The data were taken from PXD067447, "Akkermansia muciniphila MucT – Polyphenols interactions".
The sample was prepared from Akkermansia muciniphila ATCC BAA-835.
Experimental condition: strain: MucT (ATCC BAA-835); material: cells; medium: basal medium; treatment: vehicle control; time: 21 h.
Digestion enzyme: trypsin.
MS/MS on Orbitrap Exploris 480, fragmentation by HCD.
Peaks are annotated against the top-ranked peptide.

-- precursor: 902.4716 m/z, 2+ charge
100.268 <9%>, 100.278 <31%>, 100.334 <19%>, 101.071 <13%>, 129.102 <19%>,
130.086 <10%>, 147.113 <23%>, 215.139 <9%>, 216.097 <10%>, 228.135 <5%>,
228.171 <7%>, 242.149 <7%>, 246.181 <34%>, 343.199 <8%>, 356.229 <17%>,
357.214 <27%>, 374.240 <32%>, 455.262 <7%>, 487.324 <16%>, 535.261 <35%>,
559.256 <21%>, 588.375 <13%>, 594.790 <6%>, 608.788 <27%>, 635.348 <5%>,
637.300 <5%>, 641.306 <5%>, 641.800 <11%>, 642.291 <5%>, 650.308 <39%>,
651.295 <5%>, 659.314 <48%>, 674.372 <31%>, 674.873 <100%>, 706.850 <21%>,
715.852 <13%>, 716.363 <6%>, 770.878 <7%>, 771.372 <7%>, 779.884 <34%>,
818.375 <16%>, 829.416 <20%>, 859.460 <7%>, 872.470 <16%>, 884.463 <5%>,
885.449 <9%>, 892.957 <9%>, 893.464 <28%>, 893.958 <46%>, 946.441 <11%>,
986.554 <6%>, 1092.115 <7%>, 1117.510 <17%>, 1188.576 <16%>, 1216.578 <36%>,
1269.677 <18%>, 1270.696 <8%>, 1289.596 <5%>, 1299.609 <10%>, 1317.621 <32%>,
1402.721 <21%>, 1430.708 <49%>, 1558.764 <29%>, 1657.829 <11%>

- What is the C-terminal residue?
  K, lysine.

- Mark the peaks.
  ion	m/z
y1 +K	147.113
y2 +V	246.181
y3 +Q	374.240
y4 +I	487.324
y5 +T	588.375
y9	986.554
y12 +PGE	1269.677
y12²⁺	635.348
b2 +SQ	216.097
b4 +YR	535.261
b7 +PGE	818.375
b8 +Q	946.441
b10 +GN	1117.510
b10²⁺	559.256
b11 +V	1216.578
b11²⁺	608.788
b12 +T	1317.621
b12²⁺	659.314
b13 +I	1430.708
b13²⁺	715.852
b14 +Q	1558.764
b14²⁺	779.884
b15 +V	1657.829
b15²⁺	829.416
y1-H2O	129.102
y1-NH3	130.086
y2-H2O	228.171
y3-H2O	356.229
y3-NH3	357.214
b12-H2O	1299.609
b12-H2O²⁺	650.308
b13-H2O²⁺	706.850
b14-H2O²⁺	770.878
b14-NH3²⁺	771.372
a11	1188.576
p-H2O²⁺	893.464
p-NH3²⁺	893.958
int. TI	215.139
int. QV	228.135
int. IQ	242.149
int. TIQ	343.199
Imm-Q	101.071

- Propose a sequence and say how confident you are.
  1) SQYRPGEQGNVTIQVK [0.99]

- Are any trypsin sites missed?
  No site was missed.

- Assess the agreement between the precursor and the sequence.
  +0.6 ppm, based on a calculated m/z of 902.4710.

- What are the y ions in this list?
  y1, y2, y3, y4, y5, y9 and y12.

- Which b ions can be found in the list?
  b2, b4, b7, b8, b10, b11, b12, b13, b14 and b15.